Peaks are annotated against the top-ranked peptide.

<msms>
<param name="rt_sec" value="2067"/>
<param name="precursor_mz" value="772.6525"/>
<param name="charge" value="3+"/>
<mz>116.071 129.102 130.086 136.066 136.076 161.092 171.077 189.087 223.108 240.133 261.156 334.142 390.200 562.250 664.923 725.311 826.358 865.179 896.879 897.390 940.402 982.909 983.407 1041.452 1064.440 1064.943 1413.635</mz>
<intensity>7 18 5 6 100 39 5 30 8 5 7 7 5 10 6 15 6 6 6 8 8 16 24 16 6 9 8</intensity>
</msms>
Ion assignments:
261.156  y2 +NK
390.200  y3 +E
562.250  y5 +GD
725.311  y6 +Y
826.358  y7 +T
940.402  y8 +N
1041.452  y9 +T
1413.635  y12 +DEK
896.879  y15²⁺ +DTY
982.909  y17²⁺ +GD
1064.440  y18²⁺ +Y
189.087  b2 +TS
129.102  y1-H2O
130.086  y1-NH3
171.077  b2-H2O
334.142  b3-H2O
161.092  a2
136.076  immonium Y
983.407  y17²⁺ 13C
1064.943  y18²⁺ 13C
Sequences that fit: {"TSYGDDTYDEKTNTYGDENK": 0.99}
Mass error: +0.3 ppm
Intensity explained: 88%
Bond coverage: 11 of 19
Precursor neutral mass: 2314.936 Da
Stretches of unproven order: T1-S2, G4-D5, D6-Y8, D9-K11, G16-D17, N19-K20

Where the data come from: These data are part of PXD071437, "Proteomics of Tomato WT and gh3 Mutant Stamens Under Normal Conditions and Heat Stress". Derived from Solanum lycopersicum. Sample details: strain: Micro-Tom; material: stamens from 10 mm floral buds. The protease used was trypsin. Instrument for these spectra: Q Exactive.